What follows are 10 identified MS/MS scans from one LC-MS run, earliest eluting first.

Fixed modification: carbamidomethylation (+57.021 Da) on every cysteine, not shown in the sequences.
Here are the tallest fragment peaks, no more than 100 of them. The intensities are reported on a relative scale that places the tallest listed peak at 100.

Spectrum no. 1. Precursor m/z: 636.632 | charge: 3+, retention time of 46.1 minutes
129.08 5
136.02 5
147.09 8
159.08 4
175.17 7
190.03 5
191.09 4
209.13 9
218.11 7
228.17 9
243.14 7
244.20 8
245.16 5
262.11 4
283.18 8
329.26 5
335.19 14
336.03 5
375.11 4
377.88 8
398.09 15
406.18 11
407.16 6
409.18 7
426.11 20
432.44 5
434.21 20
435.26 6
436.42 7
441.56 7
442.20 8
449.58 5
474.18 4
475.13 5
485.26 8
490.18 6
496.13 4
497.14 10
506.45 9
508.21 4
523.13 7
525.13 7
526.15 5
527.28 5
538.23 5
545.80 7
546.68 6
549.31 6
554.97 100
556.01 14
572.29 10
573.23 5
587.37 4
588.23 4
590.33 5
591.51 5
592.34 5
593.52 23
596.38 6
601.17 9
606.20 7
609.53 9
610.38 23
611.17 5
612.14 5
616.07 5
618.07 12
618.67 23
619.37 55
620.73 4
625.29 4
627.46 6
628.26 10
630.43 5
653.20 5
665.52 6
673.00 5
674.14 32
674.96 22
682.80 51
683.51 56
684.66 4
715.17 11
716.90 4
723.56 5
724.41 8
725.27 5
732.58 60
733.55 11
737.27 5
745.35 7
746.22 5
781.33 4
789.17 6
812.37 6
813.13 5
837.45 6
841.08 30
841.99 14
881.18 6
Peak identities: 175.17: y1 +R, 485.26: y4 +RGP, 377.88: y7++ +PGD, 442.20: y8++ +Q, 506.45: y9++ +E, 554.97: y10++ +P, 618.67: y11++ +Q, 682.80: y12++ +Q, 732.58: y13++ +V, 841.08: y15++ +GC, 593.52: y16+++ +P, 209.13: b2-H2O, 426.11: b4-H2O
Suggested sequence: EPGCVQQPEQPGDRGPR selected as M+1
Posterior probability: 0.99
Monoisotopic mass: 1905.8752 Da; Intensity explained: 33%; Stretches of unproven order: G3-C4, P11-D13, R14-P16

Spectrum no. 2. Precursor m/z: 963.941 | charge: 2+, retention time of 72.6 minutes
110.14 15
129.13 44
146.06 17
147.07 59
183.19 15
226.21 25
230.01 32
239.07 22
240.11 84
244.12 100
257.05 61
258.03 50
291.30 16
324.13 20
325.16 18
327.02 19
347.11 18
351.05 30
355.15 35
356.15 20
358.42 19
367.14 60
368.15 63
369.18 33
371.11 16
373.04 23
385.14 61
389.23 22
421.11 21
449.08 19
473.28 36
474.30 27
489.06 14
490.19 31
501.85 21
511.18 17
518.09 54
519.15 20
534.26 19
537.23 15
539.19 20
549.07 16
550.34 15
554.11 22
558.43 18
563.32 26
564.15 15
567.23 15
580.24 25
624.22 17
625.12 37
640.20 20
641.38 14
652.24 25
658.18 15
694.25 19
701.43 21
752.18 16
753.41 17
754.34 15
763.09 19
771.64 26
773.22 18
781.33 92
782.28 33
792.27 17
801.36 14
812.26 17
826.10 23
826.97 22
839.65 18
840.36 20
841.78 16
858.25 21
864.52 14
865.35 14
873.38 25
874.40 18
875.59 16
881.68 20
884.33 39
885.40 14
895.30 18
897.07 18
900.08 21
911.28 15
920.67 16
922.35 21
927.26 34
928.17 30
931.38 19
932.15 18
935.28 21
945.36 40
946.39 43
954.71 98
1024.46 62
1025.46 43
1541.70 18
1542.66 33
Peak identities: 147.07: y1 +K, 244.12: y2 +P, 373.04: y3 +E, 701.43: y6 +SQL, 927.26: y8 +PE, 1024.46: y9 +P, 1541.70: y13, 257.05: b2 +QQ, 385.14: b3 +Q, 773.22: b6 +PCM, 129.13: y1-H2O, 355.15: y3-H2O, 239.07: b2-H2O, 240.11: b2-NH3, 367.14: b3-H2O, 368.15: b3-NH3, 624.22: b5-H2O, 625.12: b5-NH3, 884.33: b7-H2O, 954.71: prec-H2O++, 885.40: b7-H2O M+1, 1025.46: y9 M+1
Suggested sequence: QQQPCMEPPESQLEPK selected as M+1
Posterior probability: 0.99
Monoisotopic mass: 1924.8659 Da; Intensity explained: 37%; Stretches of unproven order: P4-M6, P9-E10, S11-L13

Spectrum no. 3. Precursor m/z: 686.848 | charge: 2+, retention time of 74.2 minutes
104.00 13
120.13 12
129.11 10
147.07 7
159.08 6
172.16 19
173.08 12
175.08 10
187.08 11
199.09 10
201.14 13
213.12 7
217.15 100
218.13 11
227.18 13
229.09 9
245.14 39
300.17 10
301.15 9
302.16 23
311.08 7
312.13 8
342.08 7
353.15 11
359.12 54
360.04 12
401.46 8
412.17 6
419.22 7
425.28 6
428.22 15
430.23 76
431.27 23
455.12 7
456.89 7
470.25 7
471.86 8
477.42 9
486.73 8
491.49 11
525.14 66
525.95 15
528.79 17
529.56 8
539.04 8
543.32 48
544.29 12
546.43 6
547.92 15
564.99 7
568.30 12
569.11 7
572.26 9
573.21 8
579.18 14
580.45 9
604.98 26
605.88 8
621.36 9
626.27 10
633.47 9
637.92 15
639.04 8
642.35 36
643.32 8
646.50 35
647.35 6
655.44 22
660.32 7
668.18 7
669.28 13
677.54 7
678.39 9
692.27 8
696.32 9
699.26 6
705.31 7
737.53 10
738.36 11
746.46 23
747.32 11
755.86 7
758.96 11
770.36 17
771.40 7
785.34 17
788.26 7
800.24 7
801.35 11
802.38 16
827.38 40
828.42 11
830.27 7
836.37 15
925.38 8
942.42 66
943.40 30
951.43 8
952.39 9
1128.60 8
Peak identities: 175.08: y1 +R, 359.12: y3 +PS, 430.23: y4 +A, 543.32: y5 +I, 642.35: y6 +V, 770.36: y7 +Q, 827.38: y8 +G, 942.42: y9 +N(deam), 471.86: y9++, 1128.60: y11 +GE, 564.99: y11++, 621.36: y12++ +L, 245.14: b2 +ML, 302.16: b3 +G, 830.27: b8, 342.08: y3-NH3, 412.17: y4-H2O, 227.18: b2-H2O, 925.38: b9-H2O, 217.15: a2, 802.38: a8, 360.04: y3 M+1, 544.29: y5 M+1, 643.32: y6 M+1, 771.40: y7 M+1, 828.42: y8 M+1
Suggested sequence: MLGEN(deam)GQVIAPSR
Posterior probability: 0.98
Monoisotopic mass: 1371.6817 Da; Intensity explained: 42%; Stretches of unproven order: P11-S12

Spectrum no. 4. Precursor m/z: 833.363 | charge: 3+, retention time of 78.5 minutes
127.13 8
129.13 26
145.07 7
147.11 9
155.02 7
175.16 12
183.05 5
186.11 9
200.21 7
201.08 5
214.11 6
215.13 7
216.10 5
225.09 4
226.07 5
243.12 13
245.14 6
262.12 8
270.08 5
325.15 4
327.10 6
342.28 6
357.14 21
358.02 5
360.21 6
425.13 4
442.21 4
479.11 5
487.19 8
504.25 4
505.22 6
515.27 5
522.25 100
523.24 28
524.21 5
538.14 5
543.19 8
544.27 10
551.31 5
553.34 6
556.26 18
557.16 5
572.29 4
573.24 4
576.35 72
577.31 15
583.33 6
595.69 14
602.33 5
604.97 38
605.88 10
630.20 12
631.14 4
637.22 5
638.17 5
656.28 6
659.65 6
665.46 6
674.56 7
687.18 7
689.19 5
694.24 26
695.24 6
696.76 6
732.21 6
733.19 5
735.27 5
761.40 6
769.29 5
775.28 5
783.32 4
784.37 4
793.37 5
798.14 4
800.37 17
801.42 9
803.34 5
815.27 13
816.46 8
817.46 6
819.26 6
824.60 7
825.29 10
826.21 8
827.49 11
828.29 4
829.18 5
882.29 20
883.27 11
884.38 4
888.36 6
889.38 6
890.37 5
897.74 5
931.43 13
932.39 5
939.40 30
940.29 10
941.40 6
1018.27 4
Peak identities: 175.16: y1 +R, 262.12: y2 +S, 425.13: y3 +Y, 522.25: y4 +P, 694.24: y6 +GD, 825.29: y7 +M, 882.29: y8 +G, 939.40: y9 +G, 576.35: y11++ +PN(deam), 604.97: y12++ +G, 784.37: y16++, 200.21: b2 +KA, 556.26: b6, 800.37: b8 +PF, 245.14: y2-NH3, 504.25: y4-H2O, 505.22: y4-NH3, 595.69: y12-H2O++, 783.32: b8-NH3, 931.43: b9 or b20++, 827.49: prec-H2O+++, 523.24: y4 M+1, 557.16: b6 M+1, 695.24: y6 M+1, 801.42: b8 M+1, 883.27: y8 M+1, 940.29: y9 M+1
Suggested sequence: KAPGSDPFMSSGQGPN(deam)GGMGDPYSR
Posterior probability: 0.90
Monoisotopic mass: 2497.0638 Da; Intensity explained: 50%; Stretches of unproven order: K1-A2, P3-D6, P7-F8, S10-Q13, P15-N16, G20-D21

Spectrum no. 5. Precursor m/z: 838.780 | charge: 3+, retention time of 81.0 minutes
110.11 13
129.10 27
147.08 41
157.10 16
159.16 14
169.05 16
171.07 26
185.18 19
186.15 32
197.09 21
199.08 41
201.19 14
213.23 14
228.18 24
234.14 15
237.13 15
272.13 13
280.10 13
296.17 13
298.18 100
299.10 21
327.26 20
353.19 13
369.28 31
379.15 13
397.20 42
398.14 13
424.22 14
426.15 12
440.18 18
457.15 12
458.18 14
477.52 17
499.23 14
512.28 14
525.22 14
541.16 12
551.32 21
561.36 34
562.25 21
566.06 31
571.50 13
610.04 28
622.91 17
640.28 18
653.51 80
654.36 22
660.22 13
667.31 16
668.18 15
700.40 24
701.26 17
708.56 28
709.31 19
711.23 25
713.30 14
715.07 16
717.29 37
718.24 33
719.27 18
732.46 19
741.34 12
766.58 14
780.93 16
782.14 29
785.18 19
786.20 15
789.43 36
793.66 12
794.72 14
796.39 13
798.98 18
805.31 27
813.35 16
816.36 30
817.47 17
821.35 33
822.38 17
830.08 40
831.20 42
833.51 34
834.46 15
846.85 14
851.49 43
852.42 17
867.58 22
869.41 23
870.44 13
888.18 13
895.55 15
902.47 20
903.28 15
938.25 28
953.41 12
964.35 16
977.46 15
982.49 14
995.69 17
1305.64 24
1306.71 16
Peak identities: 147.08: y1 +K, 234.14: y2 +S, 660.22: y6, 816.36: y8 +VG, 953.41: y9 +H, 561.36: y11++ +PA, 1305.64: y13 +PS, 653.51: y13++, 902.47: y18++, 938.25: y19++ +A, 995.69: y20++ +N(deam), 199.08: b2 +TP, 298.18: b3 +V, 397.20: b4 +V, 525.22: b5 +Q, 640.28: b6 +N(deam), 711.23: b7 +A, 869.41: b9 +AS, 982.49: b10 +I, 129.10: y1-H2O, 280.10: b3-H2O, 379.15: b4-H2O, 171.07: a2, 717.29: y7 or y14++, 110.11: imm. H, 398.14: b4 M+1, 817.47: y8 M+1, 870.44: b9 M+1
Suggested sequence: TPVVQN(deam)AASIVQPSPAHVGQQGLSK
Posterior probability: 0.95
Monoisotopic mass: 2513.3238 Da; Intensity explained: 35%; Stretches of unproven order: T1-P2, A8-S9, V11-Q12, P13-S14, P15-A16, V18-G19, Q20-L23

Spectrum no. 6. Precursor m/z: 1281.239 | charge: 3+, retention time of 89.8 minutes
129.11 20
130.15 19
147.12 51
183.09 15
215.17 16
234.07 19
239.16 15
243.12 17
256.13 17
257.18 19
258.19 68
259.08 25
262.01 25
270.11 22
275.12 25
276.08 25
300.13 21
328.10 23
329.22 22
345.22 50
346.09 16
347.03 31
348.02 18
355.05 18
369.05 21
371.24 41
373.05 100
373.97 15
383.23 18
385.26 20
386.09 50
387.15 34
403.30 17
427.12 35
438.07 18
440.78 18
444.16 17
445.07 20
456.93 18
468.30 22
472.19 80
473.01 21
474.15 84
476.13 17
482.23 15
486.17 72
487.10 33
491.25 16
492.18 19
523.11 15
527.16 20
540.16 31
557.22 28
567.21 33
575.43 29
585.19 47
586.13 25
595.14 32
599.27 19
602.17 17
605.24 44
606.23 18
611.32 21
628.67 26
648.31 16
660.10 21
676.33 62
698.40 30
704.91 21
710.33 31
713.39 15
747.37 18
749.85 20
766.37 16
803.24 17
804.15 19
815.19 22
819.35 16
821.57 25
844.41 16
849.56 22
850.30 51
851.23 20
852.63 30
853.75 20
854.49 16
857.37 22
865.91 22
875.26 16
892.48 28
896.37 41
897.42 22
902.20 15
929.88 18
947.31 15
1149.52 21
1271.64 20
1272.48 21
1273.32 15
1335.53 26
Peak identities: 147.12: y1 +K, 275.12: y2 +Q, 403.30: y3 +Q, 474.15: y4 +A, 605.24: y5 +M, 676.33: y6 +A, 850.30: y8 +SS, 1149.52: y11 +PSD, 575.43: y11++, 1335.53: y13 +DA, 215.17: b2 +VD, 373.05: b4 +TG, 472.19: b5 +V, 585.19: b6 +I, 698.40: b7 +L, 749.85: b14++, 257.18: y2-H2O, 385.26: y3-H2O, 355.05: b4-H2O, 567.21: b6-H2O, 373.97: b4 M+1, 473.01: b5 M+1, 606.23: y5 M+1, 851.23: y8 M+1
Suggested sequence: VDTGVILEEGELKDDGEDSEM(ox)QVDAPSDSSAMAQQK selected as M+2
Posterior probability: 0.90
Monoisotopic mass: 3838.6885 Da; Intensity explained: 33%; Stretches of unproven order: V1-D2, T3-G4, E8-D14, D15-V23, D24-A25, P26-D28

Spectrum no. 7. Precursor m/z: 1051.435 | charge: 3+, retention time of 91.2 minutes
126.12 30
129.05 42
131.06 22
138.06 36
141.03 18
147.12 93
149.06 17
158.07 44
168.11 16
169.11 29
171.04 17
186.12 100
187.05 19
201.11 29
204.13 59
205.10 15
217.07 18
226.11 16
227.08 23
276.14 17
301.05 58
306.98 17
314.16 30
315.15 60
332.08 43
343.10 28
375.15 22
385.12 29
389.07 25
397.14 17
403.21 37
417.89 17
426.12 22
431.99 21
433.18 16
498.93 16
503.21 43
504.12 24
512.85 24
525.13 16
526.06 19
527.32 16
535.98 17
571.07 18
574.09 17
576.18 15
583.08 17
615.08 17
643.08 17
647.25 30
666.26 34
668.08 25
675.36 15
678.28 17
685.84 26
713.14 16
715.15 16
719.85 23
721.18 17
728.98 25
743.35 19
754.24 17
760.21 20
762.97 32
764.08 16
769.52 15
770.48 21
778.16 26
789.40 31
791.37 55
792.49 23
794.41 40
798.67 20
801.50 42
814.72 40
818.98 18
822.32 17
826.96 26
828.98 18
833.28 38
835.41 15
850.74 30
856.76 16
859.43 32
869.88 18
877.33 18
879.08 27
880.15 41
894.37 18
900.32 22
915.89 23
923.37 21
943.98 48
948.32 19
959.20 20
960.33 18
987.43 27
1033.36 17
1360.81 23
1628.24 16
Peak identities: 147.12: y1 +K, 276.14: y2 +E, 389.07: y3 +I, 503.21: y4 +N, 666.26: y5 +Y, 794.41: y6 +K, 923.37: y7 +E, 685.84: y11++, 801.50: y13++ +CA, 943.98: y16++ +AVD, 1360.81: y23++, 186.12: b2 +NA, 301.05: b3 +D, 431.99: b4 +M, 894.37: b8, 129.05: y1-H2O, 158.07: a2
Suggested sequence: NADMSEDMQQDAVDCATQAM(ox)EKYNIEK selected as M+1
Posterior probability: 0.90
Monoisotopic mass: 3150.2886 Da; Intensity explained: 26%; Stretches of unproven order: N1-A2, S5-M8, Q9-D11, A12-D14, C15-A16, T17-M20

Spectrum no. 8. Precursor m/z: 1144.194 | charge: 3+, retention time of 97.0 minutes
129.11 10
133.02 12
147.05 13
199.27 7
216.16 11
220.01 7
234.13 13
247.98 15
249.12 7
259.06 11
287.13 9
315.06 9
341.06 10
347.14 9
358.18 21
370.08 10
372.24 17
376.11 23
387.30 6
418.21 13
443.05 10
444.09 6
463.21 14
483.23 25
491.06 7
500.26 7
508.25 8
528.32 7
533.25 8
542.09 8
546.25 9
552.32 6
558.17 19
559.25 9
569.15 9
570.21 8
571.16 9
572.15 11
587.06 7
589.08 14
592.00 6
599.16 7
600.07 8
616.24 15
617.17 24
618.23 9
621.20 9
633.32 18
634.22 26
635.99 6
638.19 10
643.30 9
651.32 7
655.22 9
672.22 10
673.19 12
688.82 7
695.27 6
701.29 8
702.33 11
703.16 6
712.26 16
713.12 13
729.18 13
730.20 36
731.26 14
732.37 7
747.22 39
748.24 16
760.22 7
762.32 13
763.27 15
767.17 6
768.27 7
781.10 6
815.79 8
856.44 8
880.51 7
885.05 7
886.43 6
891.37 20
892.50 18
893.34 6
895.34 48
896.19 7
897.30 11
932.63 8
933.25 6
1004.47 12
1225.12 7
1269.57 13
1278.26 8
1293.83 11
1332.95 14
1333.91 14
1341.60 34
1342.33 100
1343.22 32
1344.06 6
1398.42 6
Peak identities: 147.05: y1 +K, 234.13: y2 +S, 347.14: y3 +L, 418.21: y4 +A, 546.25: y5 +Q, 633.32: y6 +S, 762.32: y7 +E, 891.37: y8 +E, 1004.47: y9 +I, 885.05: y15++, 1341.60: y23++, 247.98: b2 +CS, 376.11: b3 +Q, 463.21: b4 +S, 634.22: b6 +GN, 747.22: b7 +L, 895.34: b16++, 1333.91: b23++, 129.11: y1-H2O, 528.32: y5-H2O, 617.17: b6-NH3, 729.18: b7-H2O, 730.20: b7-NH3, 886.43: b16-H2O++, 133.02: a1, 220.01: a2, 616.24: b6-H2O or y6-NH3, 1269.57: y11 or b22++, 618.23: b6-NH3 M+1, 731.26: b7-NH3 M+1, 748.24: b7 M+1
Suggested sequence: CSQSGNLPGCQDNLEEELQKHIEESQALSK selected as M+2
Posterior probability: 0.85
Other candidates: CSQSGNLPGCQDN(deam)LEEELQKHIEESQALSK selected as M+1 (prob. 0.10)
Deamidation and a 13C precursor both add about 1 Da.
Monoisotopic mass: 3427.5620 Da; Intensity explained: 41%; Stretches of unproven order: C1-S2, G5-N6, P8-E15, E17-H21

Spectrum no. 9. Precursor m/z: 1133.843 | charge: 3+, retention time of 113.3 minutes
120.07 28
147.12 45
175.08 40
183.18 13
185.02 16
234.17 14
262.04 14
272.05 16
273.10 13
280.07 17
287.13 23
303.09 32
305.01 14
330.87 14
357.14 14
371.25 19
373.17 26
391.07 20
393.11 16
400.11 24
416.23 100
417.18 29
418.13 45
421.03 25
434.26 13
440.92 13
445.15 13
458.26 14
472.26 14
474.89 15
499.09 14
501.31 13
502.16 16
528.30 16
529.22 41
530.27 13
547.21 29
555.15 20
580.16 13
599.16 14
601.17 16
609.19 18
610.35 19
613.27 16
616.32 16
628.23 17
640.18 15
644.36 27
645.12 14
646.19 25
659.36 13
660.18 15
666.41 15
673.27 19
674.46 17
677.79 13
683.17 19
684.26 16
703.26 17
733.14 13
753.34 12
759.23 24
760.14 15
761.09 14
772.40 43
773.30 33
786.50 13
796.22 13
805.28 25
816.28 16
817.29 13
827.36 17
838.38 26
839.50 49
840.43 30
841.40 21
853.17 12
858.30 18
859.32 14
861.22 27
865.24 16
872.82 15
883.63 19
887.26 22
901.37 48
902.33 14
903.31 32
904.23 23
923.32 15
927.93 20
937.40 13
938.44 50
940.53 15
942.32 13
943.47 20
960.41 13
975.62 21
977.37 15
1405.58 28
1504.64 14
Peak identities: 175.08: y1 +R, 303.09: y2 +Q, 416.23: y3 +L, 529.22: y4 +I, 644.36: y5 +D, 772.40: y6 +Q, 901.37: y7 +E, 1405.58: y11, 703.26: y11++, 1504.64: y12 +V, 853.17: y14++ +SL, 373.17: b3 +IVC, 502.16: b4 +E, 759.23: b6 +QE, 816.28: b7 +G, 903.31: b8 +S, 960.41: b9 +G, 942.32: b9-H2O, 185.02: a2, 120.07: imm. F, 417.18: y3 M+1, 530.27: y4 M+1, 760.14: b6 M+1, 902.33: y7 M+1, 904.23: b8 M+1
Suggested sequence: IVCEQEGSGPCLFCGSLVCTNEEQDILQR selected as M+1
Posterior probability: 0.99
Monoisotopic mass: 3397.5047 Da; Intensity explained: 33%; Stretches of unproven order: I1-C3, Q5-E6, P10-G15, S16-L17, C19-E22

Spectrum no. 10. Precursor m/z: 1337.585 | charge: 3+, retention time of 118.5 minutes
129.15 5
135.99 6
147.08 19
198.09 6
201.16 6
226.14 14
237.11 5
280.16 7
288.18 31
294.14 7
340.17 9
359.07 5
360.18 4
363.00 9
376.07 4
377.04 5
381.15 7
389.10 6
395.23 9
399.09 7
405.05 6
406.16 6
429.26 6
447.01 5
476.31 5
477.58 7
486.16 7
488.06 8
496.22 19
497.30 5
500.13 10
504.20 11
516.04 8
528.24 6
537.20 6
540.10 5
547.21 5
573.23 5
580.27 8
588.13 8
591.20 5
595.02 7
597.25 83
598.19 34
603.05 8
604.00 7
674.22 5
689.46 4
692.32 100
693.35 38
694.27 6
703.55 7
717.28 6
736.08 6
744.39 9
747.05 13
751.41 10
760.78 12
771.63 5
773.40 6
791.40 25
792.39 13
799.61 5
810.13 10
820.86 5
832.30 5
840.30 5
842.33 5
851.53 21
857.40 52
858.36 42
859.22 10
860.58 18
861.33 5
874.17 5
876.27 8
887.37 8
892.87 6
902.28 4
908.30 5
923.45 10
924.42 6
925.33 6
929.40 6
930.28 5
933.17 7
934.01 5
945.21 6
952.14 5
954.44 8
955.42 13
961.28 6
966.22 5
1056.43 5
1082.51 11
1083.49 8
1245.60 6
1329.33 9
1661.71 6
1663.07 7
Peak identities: 288.18: y2 +LR, 500.13: y4 +PD, 597.25: y5 +P, 857.40: y7 +PY, 429.26: y7++, 1082.51: y9 +PQ, 1245.60: y10 +Y, 744.39: y12++ +LE, 1661.71: y14 +SS, 876.27: b8, 923.45: b16++, 580.27: y5-NH3, 135.99: imm. Y, 598.19: y5 M+1, 1083.49: y9 M+1
Suggested sequence: DGQSCQAECSSELYTEPSGYVSSLEYPQPYPPDLR selected as M+1
Posterior probability: 0.90
Monoisotopic mass: 4008.7306 Da; Intensity explained: 26%; Stretches of unproven order: D1-E8, C9-E16, P17-V21, L24-E25, P27-Q28, P29-Y30, P32-D33, L34-R35

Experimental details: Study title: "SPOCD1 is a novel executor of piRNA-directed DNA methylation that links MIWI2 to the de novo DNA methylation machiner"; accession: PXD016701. The sample material stems from Mus musculus. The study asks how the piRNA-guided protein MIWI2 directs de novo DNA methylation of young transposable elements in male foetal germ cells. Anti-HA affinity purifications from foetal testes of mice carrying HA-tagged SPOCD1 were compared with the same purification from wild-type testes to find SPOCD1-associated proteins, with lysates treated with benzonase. E16.5 foetal testes (50 per replicate) lysed hypotonically, benzonase-treated, anti-HA magnetic bead IP, Rapigest elution, trypsin digestion, STAGE-tip desalting; nanoLC (50 cm EasySpray) on Orbitrap Fusion Lumos, label-free DDA. Sample conditions: material: foetal testis; time: embryonic day 16.5; genotype: Spocd1 HA-tagged (Spocd1HA/+); treatment: benzonase; extract: anti-HA immunoprecipitation. Enzyme used for proteolysis: trypsin. The fragmentation method was HCD, and the measurements were made on Orbitrap Fusion Lumos. Fragments were measured at unit resolution, so match them within 0.5 m/z.